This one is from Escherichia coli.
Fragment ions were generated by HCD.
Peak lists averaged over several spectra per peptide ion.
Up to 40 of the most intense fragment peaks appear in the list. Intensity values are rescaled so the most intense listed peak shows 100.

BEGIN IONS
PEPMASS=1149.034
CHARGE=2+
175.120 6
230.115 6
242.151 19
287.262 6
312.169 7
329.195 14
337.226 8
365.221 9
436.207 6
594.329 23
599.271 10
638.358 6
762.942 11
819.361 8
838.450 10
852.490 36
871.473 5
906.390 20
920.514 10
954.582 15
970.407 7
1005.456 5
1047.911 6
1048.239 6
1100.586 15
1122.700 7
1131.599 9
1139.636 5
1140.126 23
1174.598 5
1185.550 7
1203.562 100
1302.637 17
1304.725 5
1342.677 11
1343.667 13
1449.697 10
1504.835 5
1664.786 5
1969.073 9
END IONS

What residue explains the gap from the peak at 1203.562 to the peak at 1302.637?
The gap amounts to 99.075; the matching residue is valine (V) at residue mass 99.068.

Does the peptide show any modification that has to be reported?
No, none to report.

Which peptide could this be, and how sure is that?
IQFDESQFVPTVSGYYSDSK (99%)

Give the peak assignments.
436.207 y(4), 599.271 y(5), 819.361 y(7), 906.390 y(8), 1005.456 y(9), 1203.562 y(11), 1302.637 y(12), 1449.697 y(13), 1664.786 y(15), 242.151 b(2), 1185.550 y(11)-H2O

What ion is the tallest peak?
The peak at m/z 1203.562 is y(11): the last 11 residues (PTVSGYYSDSK), charge 1+.

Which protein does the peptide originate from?
sn-glycerol-3-phosphate-binding periplasmic protein UgpB (ugpB, P0AG80), residues 113 to 132.